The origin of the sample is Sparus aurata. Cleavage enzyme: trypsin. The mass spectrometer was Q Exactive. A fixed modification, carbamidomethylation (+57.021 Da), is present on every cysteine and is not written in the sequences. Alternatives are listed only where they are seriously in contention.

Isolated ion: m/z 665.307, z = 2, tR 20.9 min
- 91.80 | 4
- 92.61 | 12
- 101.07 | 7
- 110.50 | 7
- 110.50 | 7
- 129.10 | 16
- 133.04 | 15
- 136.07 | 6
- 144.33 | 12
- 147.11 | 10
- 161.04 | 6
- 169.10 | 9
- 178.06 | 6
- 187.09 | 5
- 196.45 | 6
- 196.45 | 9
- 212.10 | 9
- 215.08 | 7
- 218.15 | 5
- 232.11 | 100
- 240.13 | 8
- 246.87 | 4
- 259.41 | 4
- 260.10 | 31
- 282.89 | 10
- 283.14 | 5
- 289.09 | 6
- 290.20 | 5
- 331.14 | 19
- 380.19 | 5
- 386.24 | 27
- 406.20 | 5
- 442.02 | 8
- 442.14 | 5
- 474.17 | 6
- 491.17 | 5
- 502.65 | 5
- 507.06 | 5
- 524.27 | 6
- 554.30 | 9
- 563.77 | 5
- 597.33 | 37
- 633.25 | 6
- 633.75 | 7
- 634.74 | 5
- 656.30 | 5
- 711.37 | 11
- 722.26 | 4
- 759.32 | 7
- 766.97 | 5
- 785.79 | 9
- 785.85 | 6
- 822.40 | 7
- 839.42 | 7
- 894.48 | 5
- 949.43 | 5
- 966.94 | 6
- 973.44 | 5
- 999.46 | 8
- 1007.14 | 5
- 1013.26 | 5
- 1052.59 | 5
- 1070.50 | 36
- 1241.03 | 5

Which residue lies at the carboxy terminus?
Lysine, i.e. K.

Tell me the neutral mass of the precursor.
1328.599 Da, found by subtracting 1.00728 from the m/z and multiplying the difference by 2.

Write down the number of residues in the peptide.
12 amino acid residues.

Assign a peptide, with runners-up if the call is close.
CVACQNPNPAAK (99%)

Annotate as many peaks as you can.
[(232.11, "a2"), (597.33, "y6"), (1070.50, "y10"), (260.10, "b2"), (386.24, "y4"), (331.14, "b3"), (129.10, "y1-H2O"), (133.04, "a1"), (711.37, "y7"), (147.11, "y1"), (169.10, "int PA"), (212.10, "int NP"), (999.46, "y9"), (240.13, "int PAA"), (822.40, "y8-NH3"), (839.42, "y8"), (101.07, "immonium Q"), (289.09, "int CQ"), (474.17, "int ACQN"), (656.30, "p-H2O²⁺"), (380.19, "int PNPA"), (283.14, "int NPA"), (491.17, "b4"), (218.15, "y2")]

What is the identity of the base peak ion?
At m/z 232.11: a2, corresponding to the first 2 residues (CV), charge 1+, minus CO.

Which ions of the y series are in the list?
y1, y2, y4, y6, y7, y8, y9 and y10.

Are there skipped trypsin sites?
It has none.

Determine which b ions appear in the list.
b2, b3 and b4.